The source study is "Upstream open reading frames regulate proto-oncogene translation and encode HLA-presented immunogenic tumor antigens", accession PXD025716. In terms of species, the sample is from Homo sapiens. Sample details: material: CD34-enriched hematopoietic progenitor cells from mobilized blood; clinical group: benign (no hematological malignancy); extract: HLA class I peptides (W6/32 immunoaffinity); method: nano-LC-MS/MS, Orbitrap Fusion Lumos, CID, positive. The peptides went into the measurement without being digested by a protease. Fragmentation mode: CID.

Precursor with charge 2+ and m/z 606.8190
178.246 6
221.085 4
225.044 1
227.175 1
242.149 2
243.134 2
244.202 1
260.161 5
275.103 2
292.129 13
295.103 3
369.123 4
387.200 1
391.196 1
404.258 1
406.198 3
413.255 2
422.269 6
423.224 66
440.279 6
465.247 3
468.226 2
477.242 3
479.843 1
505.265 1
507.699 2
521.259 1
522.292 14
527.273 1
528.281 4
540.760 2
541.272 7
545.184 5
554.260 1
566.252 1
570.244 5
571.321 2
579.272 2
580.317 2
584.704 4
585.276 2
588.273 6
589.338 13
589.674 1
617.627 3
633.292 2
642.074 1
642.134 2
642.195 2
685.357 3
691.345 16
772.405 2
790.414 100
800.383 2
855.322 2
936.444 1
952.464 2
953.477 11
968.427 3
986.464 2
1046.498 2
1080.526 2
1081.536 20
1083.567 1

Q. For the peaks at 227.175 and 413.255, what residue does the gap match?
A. Observed 186.080, residue mass 186.079, matched to tryptophan (W).

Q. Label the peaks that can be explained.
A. 790.414 is b(6), 423.224 is y(3), 1081.536 is b(8), 691.345 is b(5), 522.292 is y(4), 292.129 is int(YQ), 953.477 is b(7), 260.161 is y(2), 528.281 is b(4), 406.198 is y(3)-NH3, 685.357 is y(5), 413.255 is b(3), 800.383 is y(6), 986.464 is y(7), 242.149 is y(2)-H2O, 243.134 is y(2)-NH3, 772.405 is b(6)-H2O, 505.265 is y(4)-NH3, 227.175 is b(2), 554.260 is int(YVYQ), 391.196 is int(VYQ)

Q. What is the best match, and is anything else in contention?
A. LLWDYVYQL, confident

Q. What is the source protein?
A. Transcription factor ETV6 (ETV6, P41212), residues 340 to 348 (shared; other genes: 1).